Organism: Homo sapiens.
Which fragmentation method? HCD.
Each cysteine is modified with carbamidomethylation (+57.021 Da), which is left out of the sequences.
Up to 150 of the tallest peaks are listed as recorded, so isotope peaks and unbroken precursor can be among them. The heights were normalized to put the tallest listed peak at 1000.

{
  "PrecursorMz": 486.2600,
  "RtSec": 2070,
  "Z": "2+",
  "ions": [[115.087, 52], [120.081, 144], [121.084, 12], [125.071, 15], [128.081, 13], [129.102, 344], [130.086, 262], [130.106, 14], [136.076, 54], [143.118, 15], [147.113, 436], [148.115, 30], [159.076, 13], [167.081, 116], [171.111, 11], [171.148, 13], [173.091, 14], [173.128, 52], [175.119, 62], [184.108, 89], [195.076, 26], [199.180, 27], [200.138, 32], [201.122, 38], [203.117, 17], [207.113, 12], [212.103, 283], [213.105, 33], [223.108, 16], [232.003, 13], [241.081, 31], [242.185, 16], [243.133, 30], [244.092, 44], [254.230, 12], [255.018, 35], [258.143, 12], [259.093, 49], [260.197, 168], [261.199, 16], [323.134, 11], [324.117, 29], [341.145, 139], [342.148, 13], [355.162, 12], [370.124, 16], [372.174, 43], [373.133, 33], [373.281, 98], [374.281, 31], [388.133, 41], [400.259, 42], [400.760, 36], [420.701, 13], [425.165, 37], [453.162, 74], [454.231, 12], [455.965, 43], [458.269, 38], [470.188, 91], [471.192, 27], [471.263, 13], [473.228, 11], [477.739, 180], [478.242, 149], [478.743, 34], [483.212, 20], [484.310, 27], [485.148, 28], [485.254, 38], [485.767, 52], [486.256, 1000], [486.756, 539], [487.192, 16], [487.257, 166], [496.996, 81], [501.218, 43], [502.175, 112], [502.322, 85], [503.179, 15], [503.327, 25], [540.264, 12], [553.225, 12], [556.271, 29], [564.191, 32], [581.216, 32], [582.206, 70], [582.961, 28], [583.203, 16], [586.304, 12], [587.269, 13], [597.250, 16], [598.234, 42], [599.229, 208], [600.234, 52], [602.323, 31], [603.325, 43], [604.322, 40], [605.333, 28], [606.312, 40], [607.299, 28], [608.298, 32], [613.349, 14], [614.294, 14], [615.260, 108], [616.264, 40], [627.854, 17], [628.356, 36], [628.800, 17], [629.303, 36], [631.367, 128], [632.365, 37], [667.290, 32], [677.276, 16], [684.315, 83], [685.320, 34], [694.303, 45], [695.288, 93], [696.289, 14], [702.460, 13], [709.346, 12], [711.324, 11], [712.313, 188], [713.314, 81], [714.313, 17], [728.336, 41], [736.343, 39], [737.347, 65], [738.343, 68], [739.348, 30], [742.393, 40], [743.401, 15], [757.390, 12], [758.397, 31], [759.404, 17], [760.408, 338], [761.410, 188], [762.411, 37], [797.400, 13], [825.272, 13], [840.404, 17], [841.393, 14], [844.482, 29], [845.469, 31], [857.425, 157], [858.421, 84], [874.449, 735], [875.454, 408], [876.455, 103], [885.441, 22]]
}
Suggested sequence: PNEEELIK
Confidence in the match: 90%
Monoisotopic mass: 970.4971 Da; Cleavages seen: 7 of 7; Source protein: Flap endonuclease 1 (FEN1, P39748); Taxon: Homo sapiens; Residues whose order the peaks leave open: none
Peak annotations: 129.102 is y1-18, 130.086 is y1-17, 130.106 is y1-18 isotope, 147.113 is y1, 148.115 is y1 isotope, 184.108 is a2, 195.076 is b2-17, 212.103 is b2, 213.105 is b2 isotope, 241.081 is internal EE-18, 242.185 is y2-18, 243.133 is internal EL, 244.092 is internal NE, 259.093 is internal EE, 260.197 is y2, 261.199 is y2 isotope, 323.134 is b3-18, 324.117 is b3-17, 341.145 is b3, 342.148 is b3 isotope, 370.124 is internal EEE-18, 372.174 is internal EEL, 373.133 is internal NEE, 373.281 is y3, 374.281 is y3 isotope, 388.133 is internal EEE, 453.162 is b4-17, 470.188 is b4, 471.192 is b4 isotope, 477.739 is precursor-17(2+), 478.242 is precursor-17(2+) isotope, 478.743 is precursor-17(2+) 2nd isotope, 484.310 is y4-18, 486.256 is precursor(2+), 486.756 is precursor(2+) isotope, 487.257 is precursor(2+) 2nd isotope, 501.218 is internal EEEL, 502.175 is internal NEEE, 502.322 is y4, 503.179 is internal NEEE isotope, 503.327 is y4 isotope, 581.216 is b5-18, 582.206 is b5-17, 599.229 is b5, 600.234 is b5 isotope, 613.349 is y5-18, 631.367 is y5, 632.365 is y5 isotope, 684.315 is a6, 685.320 is a6 isotope, 694.303 is b6-18, 695.288 is b6-17, 696.289 is b6-17 isotope, 712.313 is b6, 713.314 is b6 isotope, 714.313 is b6 2nd isotope, 742.393 is y6-18, 743.401 is y6-18 isotope, 760.408 is y6, 761.410 is y6 isotope, 762.411 is y6 2nd isotope, 857.425 is y7-17, 858.421 is y7-17 isotope, 874.449 is y7, 875.454 is y7 isotope, 876.455 is y7 2nd isotope